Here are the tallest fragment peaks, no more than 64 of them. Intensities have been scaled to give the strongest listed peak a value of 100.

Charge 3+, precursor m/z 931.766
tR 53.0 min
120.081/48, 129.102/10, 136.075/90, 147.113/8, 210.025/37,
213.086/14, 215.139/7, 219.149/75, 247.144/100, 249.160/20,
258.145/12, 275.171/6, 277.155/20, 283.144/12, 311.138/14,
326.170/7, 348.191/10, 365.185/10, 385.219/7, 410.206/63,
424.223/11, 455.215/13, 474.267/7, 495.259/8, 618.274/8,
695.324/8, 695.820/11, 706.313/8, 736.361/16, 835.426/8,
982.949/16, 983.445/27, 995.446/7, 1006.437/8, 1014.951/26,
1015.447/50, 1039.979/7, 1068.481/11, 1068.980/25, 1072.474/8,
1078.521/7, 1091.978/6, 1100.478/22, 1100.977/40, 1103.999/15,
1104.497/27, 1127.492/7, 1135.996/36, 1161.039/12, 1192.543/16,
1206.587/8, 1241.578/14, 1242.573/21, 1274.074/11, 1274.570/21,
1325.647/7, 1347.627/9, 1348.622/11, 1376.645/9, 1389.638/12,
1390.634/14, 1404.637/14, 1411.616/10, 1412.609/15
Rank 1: no peptide assigned
Neutral mass: 2792.276 Da

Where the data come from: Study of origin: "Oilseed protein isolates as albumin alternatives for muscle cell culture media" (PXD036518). The peptides come from proteins digested with trypsin. Mass spectrometer Orbitrap Exploris 480, fragmentation HCD.